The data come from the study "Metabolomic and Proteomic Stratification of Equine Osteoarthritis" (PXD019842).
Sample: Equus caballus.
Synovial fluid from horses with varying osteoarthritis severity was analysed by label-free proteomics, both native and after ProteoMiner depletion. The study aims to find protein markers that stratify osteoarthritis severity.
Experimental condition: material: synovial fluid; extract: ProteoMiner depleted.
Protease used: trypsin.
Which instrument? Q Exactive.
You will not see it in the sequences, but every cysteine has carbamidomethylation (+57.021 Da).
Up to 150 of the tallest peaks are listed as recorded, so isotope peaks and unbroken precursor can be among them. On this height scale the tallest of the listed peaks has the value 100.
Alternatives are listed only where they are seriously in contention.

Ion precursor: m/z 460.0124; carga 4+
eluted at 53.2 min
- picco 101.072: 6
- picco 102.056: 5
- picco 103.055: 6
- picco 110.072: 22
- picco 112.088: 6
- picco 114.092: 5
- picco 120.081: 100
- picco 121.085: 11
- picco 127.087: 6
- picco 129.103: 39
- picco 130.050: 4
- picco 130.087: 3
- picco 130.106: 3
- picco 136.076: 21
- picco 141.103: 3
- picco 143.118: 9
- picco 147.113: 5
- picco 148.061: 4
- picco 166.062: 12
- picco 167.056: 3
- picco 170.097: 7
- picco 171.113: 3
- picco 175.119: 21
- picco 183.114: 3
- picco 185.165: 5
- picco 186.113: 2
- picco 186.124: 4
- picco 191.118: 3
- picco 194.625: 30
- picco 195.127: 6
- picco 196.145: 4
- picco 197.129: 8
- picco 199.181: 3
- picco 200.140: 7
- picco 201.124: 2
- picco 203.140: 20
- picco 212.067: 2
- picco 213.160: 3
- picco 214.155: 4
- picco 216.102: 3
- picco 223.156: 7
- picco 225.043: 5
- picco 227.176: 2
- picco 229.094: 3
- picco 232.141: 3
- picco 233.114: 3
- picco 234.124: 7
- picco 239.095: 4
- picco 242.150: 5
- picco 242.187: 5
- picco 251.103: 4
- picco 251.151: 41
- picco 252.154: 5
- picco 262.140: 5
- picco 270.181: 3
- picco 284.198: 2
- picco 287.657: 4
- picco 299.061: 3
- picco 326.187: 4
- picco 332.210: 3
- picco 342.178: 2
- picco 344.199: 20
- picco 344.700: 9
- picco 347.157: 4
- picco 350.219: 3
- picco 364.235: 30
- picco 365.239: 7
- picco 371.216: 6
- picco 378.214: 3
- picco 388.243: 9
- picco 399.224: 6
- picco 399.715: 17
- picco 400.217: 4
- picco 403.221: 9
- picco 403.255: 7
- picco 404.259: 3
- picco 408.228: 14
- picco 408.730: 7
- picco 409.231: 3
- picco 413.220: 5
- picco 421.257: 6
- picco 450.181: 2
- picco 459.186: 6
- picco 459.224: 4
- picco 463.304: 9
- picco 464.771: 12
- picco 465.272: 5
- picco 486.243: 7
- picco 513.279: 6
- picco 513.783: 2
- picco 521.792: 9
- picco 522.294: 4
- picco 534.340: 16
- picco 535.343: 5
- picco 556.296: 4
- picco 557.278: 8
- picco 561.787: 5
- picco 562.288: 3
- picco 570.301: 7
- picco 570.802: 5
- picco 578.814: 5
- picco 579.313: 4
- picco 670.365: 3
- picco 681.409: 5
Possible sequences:
1. IHLVAFNNLQLADGRR, confident, 99%
PTMs: none | Theoretical neutral mass: 1836.0118 Da | Mass error: +4.7 ppm | Matched intensity: 66% | Bond coverage: 12 of 15 | Protein match: Thrombospondin-4 (THBS4, F7E0P3) | Neutral mass: 1836.020 Da
Interpreted peaks: 101.072 = Q immonium, 110.072 = H immonium, 112.088 = R-NH3 immonium, 120.081 = F immonium, 121.085 = F immonium 13C, 130.087 = y3^3, 143.118 = internal-VA-CO, 171.113 = internal-VA, 175.119 = y1, 185.165 = internal-LV-CO, 186.113 = y3-NH3^2, 194.625 = y3^2, 195.127 = y3^2 13C, 213.160 = internal-LV, 214.155 = internal-LQ-CO, 223.156 = a2, 229.094 = internal-NN, 242.150 = internal-LQ, 251.151 = b2, 252.154 = b2 13C, 284.198 = internal-LVA, 287.657 = y5^2, 342.178 = internal-NNL, 344.199 = y6^2, 344.700 = y6^2 13C, 350.219 = internal-HLV, 364.235 = b3, 365.239 = b3 13C, 371.216 = y3-NH3, 388.243 = y3, 399.224 = y7-H2O^2, 399.715 = y7-NH3^2, 400.217 = y7-NH3^2 13C, 408.228 = y7^2, 408.730 = y7^2 13C, 409.231 = y7^2 13C2, 421.257 = internal-HLVA, 463.304 = b4, 464.771 = y8^2, 465.272 = y8^2 13C, 486.243 = y4-NH3, 513.279 = y9-NH3^2, 513.783 = y9-NH3^2 13C, 521.792 = y9^2, 522.294 = y9^2 13C, 534.340 = b5, 535.343 = b5 13C, 556.296 = y5-H2O, 557.278 = y5-NH3, 570.301 = y10-NH3^2, 570.802 = y10-NH3^2 13C, 578.814 = y10^2, 579.313 = y10^2 13C, 670.365 = y6-NH3, 681.409 = b6